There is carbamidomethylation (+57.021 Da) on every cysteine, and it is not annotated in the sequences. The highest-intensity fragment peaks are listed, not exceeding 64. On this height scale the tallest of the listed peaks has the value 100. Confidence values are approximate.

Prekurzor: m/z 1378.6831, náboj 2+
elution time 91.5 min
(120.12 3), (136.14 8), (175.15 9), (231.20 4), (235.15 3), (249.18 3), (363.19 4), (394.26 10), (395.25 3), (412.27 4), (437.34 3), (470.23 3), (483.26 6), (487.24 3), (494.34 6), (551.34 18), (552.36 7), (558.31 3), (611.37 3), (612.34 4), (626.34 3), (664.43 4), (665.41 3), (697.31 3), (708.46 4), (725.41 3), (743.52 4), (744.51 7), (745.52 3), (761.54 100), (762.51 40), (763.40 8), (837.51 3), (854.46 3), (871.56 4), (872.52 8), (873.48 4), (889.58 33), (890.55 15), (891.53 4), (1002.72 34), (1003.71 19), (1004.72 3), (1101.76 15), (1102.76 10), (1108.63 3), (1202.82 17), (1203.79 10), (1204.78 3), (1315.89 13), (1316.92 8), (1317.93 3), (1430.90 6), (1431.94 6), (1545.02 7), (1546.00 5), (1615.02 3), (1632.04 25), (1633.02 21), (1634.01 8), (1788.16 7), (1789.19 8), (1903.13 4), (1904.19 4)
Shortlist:
1. FTYAQNEDGVSNDLTVLQPLGGYVR | 99%
Mods: none; Theoretical neutral mass: 2755.3453 Da; Mass error: +2.3 ppm; Backbone bonds with an ion: 21 of 24; From protein: Perforin-like protein PLP1 (PLP1, S8F8Y9); Taxon: Toxoplasma gondii; Measured neutral mass: 2755.352 Da
Fragment annotation: {"175.15": "y1", "437.34": "y3", "494.34": "y4", "551.34": "y5", "664.43": "y6", "761.54": "y7", "889.58": "y8", "1002.72": "y9", "1101.76": "y10", "1202.82": "y11", "1315.89": "y12", "1430.90": "y13", "1545.02": "y14", "1632.04": "y15", "1788.16": "y17", "1903.13": "y18", "249.18": "b2", "412.27": "b3", "483.26": "b4", "611.37": "b5", "725.41": "b6", "854.46": "b7", "743.52": "y7-18", "744.51": "y7-17", "871.56": "y8-18", "872.52": "y8-17", "1615.02": "y15-17", "231.20": "b2-18", "394.26": "b3-18", "708.46": "b6-17", "837.51": "b7-17", "1108.63": "b10-17", "697.31": "a6", "136.14": "Y immonium", "552.36": "y5 iso1", "745.52": "y7-17 iso1", "762.51": "y7 iso1", "873.48": "y8-17 iso1", "890.55": "y8 iso1", "1003.71": "y9 iso1", "1102.76": "y10 iso1", "1203.79": "y11 iso1", "1316.92": "y12 iso1", "1431.94": "y13 iso1", "1546.00": "y14 iso1", "1633.02": "y15 iso1", "1789.19": "y17 iso1", "1904.19": "y18 iso1"}

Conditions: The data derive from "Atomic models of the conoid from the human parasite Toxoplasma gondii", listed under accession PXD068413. The sample was sourced from Toxoplasma gondii. The protease here was trypsin. The instrument used was Orbitrap Eclipse. Fragment masses are of low resolution, good to about 0.5 m/z.